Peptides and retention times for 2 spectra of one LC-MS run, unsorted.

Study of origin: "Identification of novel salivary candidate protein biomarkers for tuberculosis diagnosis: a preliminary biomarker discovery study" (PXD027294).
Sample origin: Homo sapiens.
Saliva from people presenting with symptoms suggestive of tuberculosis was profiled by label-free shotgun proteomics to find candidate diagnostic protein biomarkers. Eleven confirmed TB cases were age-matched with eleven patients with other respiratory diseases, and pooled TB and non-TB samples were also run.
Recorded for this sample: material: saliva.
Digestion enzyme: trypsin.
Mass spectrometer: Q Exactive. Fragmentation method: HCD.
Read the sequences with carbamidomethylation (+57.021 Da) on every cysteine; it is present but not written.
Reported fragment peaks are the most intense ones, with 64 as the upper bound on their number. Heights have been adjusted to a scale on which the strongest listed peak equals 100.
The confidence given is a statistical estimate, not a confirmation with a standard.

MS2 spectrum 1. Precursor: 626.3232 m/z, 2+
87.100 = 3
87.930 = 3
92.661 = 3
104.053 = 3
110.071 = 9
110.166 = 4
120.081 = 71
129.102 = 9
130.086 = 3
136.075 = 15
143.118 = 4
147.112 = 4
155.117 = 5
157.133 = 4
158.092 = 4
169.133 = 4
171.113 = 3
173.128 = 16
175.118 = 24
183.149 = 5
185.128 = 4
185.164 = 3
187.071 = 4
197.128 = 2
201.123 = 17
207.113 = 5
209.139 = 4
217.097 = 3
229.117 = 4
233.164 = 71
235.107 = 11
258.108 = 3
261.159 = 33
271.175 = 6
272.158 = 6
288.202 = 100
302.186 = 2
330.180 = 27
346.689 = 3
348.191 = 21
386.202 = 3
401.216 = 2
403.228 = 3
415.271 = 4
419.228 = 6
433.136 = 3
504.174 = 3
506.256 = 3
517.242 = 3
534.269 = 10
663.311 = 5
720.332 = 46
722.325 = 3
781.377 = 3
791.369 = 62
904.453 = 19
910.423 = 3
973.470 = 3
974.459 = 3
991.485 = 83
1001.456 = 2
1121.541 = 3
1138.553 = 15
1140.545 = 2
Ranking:
1. IFSLAGEMDIR (near certain, 99%)
Annotated peaks: y_1+ = 175.118, y_2+ = 288.202, y_3+ = 403.228, y_4+ = 534.269, y_5+ = 663.311, y_6+ = 720.332, y_7+ = 791.369, y_8+ = 904.453, y_9+ = 991.485, y_10+ = 1138.553, b_2+ = 261.159, b_3+ = 348.191, y_1-NH3+ = 158.092, y_2-NH3+ = 271.175, y_3-NH3+ = 386.202, y_4-NH3+ = 517.242, y_9-H2O+ = 973.470, y_9-NH3+ = 974.459, b_3-H2O+ = 330.180, a_2+ = 233.164, internal LA-CO = 157.133, internal SL-CO = 173.128, internal LA = 185.128, internal GE = 187.071, internal SL = 201.123, internal FS-CO = 207.113, internal FS-H2O = 217.097, internal DI = 229.117, internal FS = 235.107, internal AGE = 258.108, internal SLA = 272.158, internal FSLA = 419.228, internal GEMD = 433.136, imm(M) = 104.053, imm(F) = 120.081
Eluted at 61.9 min

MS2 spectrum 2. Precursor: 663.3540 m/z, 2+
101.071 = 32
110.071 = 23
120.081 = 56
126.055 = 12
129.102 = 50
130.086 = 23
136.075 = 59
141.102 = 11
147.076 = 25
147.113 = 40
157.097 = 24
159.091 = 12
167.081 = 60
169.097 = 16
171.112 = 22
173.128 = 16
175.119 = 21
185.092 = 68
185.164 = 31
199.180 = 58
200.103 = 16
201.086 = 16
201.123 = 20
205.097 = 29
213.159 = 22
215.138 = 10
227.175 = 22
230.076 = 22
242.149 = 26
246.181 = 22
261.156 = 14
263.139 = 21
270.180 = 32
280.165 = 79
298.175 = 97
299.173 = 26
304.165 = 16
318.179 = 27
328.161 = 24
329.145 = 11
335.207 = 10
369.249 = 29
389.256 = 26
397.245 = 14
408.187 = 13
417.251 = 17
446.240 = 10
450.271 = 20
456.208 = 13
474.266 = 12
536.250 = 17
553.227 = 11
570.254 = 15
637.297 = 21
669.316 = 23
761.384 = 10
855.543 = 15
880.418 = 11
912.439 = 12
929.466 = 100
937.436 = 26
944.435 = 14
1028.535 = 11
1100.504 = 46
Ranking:
1. PSLVPASAENVNK (near certain, 99%)
Annotated peaks: y_1+ = 147.113, y_2+ = 261.156, y_4+ = 474.266, y_7+ = 761.384, y_9+ = 929.466, y_10+ = 1028.535, b_2+ = 185.092, b_3+ = 298.175, b_4+ = 397.245, y_1-H2O+ = 129.102, y_1-NH3+ = 130.086, y_9-NH3+ = 912.439, b_2-H2O+ = 167.081, b_3-H2O+ = 280.165, a_2+ = 157.097, a_3+ = 270.180, a_4+ = 369.249, internal NVN = 328.161, internal PASAE = 456.208, internal PASAEN = 570.254
Eluted at 29.0 min